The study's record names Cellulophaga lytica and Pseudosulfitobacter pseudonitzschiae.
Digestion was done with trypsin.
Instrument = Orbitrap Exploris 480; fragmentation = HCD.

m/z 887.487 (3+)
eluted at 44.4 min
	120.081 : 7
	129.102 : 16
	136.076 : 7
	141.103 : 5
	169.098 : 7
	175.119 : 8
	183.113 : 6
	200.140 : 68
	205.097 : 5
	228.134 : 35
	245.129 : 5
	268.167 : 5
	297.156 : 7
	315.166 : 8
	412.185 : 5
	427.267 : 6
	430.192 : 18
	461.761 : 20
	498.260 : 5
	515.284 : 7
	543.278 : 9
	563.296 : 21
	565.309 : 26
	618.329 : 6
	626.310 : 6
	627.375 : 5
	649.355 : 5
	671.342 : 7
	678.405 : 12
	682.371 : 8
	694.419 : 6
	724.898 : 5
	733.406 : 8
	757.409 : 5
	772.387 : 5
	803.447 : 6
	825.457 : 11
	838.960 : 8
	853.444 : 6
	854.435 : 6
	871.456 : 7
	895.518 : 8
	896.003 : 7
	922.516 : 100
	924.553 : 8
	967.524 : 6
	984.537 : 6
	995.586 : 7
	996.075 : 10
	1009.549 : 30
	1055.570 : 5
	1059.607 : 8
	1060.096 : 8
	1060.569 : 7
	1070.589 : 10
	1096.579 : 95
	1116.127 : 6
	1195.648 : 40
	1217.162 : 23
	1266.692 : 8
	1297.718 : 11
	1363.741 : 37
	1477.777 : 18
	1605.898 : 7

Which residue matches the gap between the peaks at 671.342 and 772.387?
The gap equals 101.045 and corresponds to threonine (T), which has a residue mass of 101.048.

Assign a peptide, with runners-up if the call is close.
NLSDLQTVLAKNPAVSSPFIGFSVR (confident, 99%)

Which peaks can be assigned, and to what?
immonium F 120.08
int PA-28 141.10
int PA 169.10
y1 175.12
a2 200.14
int GF 205.10
b2 228.13
int PF 245.13
int PAV 268.17
b3-18 297.16
b3 315.17
b4-18 412.19
int LAKN 427.27
b4 430.19
y8^2+ 461.76
a5 515.28
b5 543.28
y5 565.31
b12^2+ 649.36
b6 671.34
y6 678.41
y13^2+ 682.37
b14-17^2+ 724.90
b14^2+ 733.41
b7 772.39
y15^2+ 803.45
y7 825.46
y16^2+ 838.96
b8-18 853.44
b8-17 854.44
b8 871.46
y8 922.52
b9-17 967.52
b9 984.54
y9 1009.55
b10 1055.57
y10 1096.58
y21^2+ 1116.13
y11 1195.65
y23^2+ 1217.16
y12 1266.69
b12 1297.72
y13 1363.74
y14 1477.78
y15 1605.90

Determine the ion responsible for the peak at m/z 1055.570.
m/z 1055.570 = b10; the first 10 residues (NLSDLQTVLA), charge 1+.

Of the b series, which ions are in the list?
b2, b3, b4, b5, b6, b7, b8, b9, b10, b12 and b14.

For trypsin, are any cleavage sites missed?
The chain stayed uncut after K11, which makes 1.

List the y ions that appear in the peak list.
y1, y5, y6, y7, y8, y9, y10, y11, y12, y13, y14, y15, y16, y21 and y23.